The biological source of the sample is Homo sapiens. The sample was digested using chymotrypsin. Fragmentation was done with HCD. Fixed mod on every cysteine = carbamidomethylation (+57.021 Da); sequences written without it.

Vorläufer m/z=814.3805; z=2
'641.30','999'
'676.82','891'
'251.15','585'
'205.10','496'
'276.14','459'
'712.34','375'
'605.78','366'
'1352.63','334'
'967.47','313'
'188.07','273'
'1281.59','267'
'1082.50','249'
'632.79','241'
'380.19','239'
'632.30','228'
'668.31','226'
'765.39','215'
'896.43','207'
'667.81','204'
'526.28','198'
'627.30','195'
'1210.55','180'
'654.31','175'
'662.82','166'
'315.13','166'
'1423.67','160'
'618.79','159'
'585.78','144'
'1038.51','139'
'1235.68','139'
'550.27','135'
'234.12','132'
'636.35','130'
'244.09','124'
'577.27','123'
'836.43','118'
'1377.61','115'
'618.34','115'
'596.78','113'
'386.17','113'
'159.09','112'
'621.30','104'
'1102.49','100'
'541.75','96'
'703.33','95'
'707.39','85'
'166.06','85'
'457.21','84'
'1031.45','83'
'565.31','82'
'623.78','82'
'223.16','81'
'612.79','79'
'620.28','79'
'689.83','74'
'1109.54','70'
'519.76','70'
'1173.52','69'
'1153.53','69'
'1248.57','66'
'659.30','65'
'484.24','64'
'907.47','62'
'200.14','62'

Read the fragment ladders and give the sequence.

The 2+ precursor at m/z 814.3805 corresponds to a neutral mass of 1626.746 Da.

y series, read from the C-terminus, starting from water plus a proton (19.018):
y1 205.10: +186.08 = W
y2 276.14: +71.04 = A
y(n) 1248.57: +972.43 = residues not identified by this step
y(n) 1377.61: +129.04 = E
Last y -> MH+ (whole peptide): 250.14 = perhaps H + L/I (order unknown)

Series: b; read from: N-terminus; start: a proton (1.007):
b2 251.15: +250.14 = perhaps H + L/I (order unknown)
b3 380.19: +129.04 = E
b5 565.31: +185.12 = perhaps G + K (order unknown)
b6 636.35: +71.04 = A
b7 765.39: +129.04 = E
b8 896.43: +131.04 = M
b9 967.47: +71.04 = A
b10 1082.50: +115.03 = D
b11 1210.55: +128.05 = Q
b12 1281.59: +71.04 = A
b13 1352.63: +71.04 = A
b14 1423.67: +71.04 = A
The whole peptide (MH+ - H2O) lies 186.07 above the last b ion, matching W

So far the sequence reads {250.14}E{185.12}AEMADQAAAW, with masses in place of the unread parts.

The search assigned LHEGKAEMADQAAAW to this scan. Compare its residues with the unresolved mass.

250.14 = LH (calculated 250.143)
185.12 = GK (calculated 185.116)
Whole peptide: calculated 1626.746 Da, measured 1626.746.

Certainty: confident
Explained peaks: [(205.10, "y1"), (276.14, "y2"), (1248.57, "y12"), (1377.61, "y13"), (251.15, "b2"), (380.19, "b3"), (565.31, "b5"), (636.35, "b6"), (765.39, "b7"), (896.43, "b8"), (967.47, "b9"), (484.24, "b9^2+"), (1082.50, "b10"), (541.75, "b10^2+"), (1210.55, "b11"), (605.78, "b11^2+"), (1281.59, "b12"), (641.30, "b12^2+"), (1352.63, "b13"), (676.82, "b13^2+"), (1423.67, "b14"), (712.34, "b14^2+"), (618.34, "b6-18"), (596.78, "b11-18^2+"), (632.30, "b12-18^2+"), (632.79, "b12-17^2+"), (667.81, "b13-18^2+"), (668.31, "b13-17^2+"), (703.33, "b14-18^2+"), (223.16, "a2"), (200.14, "int KA"), (244.09, "int DQ"), (315.13, "int ADQ"), (386.17, "int ADQA"), (159.09, "imm. W")]